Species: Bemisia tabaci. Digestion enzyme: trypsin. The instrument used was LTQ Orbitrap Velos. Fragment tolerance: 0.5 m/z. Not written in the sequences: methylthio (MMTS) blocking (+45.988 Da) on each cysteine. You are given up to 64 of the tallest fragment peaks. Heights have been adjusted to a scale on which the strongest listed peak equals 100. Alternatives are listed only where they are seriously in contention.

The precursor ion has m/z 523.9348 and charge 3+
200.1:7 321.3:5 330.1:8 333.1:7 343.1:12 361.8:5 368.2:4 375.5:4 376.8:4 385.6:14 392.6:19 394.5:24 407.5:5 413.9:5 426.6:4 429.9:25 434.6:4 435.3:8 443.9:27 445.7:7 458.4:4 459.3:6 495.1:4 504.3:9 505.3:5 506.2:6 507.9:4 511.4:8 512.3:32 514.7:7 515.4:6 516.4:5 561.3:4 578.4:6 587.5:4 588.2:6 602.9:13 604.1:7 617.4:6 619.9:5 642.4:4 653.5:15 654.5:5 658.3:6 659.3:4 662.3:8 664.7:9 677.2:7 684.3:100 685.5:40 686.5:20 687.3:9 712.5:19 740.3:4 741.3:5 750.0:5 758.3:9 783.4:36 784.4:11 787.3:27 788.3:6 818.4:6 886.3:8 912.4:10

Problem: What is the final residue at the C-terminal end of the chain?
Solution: It is lysine (K).

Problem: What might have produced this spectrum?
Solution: AKSQNEEVYNFLK [99%]

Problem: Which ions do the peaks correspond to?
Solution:
200.1	b2
330.1	b6 2+
343.1	y5 2+
385.6	b7-NH3 2+ or b7-H2O 2+
392.6	y6 2+
394.5	b7 2+
443.9	b8 2+
512.3	y8-H2O 2+
642.4	y10 2+
658.3	b6
684.3	y5
712.5	b12 2+
783.4	y6
784.4	y6 isotope
787.3	b7
788.3	b7 isotope
886.3	b8
912.4	y7